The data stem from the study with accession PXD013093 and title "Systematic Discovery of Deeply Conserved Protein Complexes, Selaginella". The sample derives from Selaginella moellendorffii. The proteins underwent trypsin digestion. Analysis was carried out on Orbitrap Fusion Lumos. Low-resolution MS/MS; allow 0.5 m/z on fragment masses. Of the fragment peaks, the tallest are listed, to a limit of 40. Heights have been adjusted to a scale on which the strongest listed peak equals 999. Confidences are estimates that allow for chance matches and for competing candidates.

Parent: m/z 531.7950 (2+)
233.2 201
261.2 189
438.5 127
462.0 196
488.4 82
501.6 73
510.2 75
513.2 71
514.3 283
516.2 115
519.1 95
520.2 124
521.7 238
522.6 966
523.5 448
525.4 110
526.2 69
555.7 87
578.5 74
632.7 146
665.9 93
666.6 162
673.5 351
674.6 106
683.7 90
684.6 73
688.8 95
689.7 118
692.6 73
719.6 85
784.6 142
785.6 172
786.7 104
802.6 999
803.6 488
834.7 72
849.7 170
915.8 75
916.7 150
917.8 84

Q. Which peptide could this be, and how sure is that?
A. FLEDLQAVK
Estimated confidence: 98%

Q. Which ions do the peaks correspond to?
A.
  673.5 y6
  802.6 y7 +E
  915.8 y8 +L
  261.2 b2 +FL
  916.7 b8
  784.6 y7-H2O
  785.6 y7-NH3
  233.2 a2
  522.6 p-H2O 2+
  674.6 y6 iso1
  786.7 y7-NH3 iso1
  803.6 y7 iso1
  917.8 b8 iso1

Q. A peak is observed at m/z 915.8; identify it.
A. The ion y8 accounts for m/z 915.8: the last 8 residues (LEDLQAVK), charge 1+.